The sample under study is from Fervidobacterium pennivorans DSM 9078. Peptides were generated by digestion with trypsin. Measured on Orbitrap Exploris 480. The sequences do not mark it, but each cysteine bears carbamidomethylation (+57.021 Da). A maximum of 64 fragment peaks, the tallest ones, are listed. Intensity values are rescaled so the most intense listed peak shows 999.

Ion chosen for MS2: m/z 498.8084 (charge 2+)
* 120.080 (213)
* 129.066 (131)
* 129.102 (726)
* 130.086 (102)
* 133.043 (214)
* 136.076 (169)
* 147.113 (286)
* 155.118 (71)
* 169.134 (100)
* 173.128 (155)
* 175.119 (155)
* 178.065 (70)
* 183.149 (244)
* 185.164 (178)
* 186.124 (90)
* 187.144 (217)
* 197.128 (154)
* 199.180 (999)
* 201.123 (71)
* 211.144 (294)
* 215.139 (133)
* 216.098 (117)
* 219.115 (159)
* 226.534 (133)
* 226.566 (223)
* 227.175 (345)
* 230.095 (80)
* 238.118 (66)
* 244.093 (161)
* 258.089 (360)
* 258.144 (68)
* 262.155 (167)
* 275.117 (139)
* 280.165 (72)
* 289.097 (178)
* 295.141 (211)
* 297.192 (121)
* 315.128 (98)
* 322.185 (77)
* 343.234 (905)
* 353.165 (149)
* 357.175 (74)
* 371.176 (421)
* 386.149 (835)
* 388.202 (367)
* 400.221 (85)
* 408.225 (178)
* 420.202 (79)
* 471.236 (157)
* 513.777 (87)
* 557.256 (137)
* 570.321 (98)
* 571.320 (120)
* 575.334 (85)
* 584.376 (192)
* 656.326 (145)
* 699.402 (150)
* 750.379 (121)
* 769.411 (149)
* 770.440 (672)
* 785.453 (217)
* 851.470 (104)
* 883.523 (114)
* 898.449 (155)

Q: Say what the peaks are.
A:
m/z 147.113: y1 +K
m/z 343.234: y3 +PV
m/z 584.376: y6 +AGI
m/z 699.402: y7 +D
m/z 770.440: y8 +A
m/z 883.523: y9 +L
m/z 227.175: b2 +LL
m/z 129.102: y1-H2O
m/z 130.086: y1-NH3
m/z 199.180: a2
m/z 315.128: ADAG internal

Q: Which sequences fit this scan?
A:
  LLADAGIPVK 99%
Another precursor seems to contribute: NEIIKEIVHNMR, 3+, precursor 499.27. Ions: y1 175.119, b2 244.093, b3 357.175, y3 420.202, y4 557.256, y5 656.326, y6 769.411, y7 898.449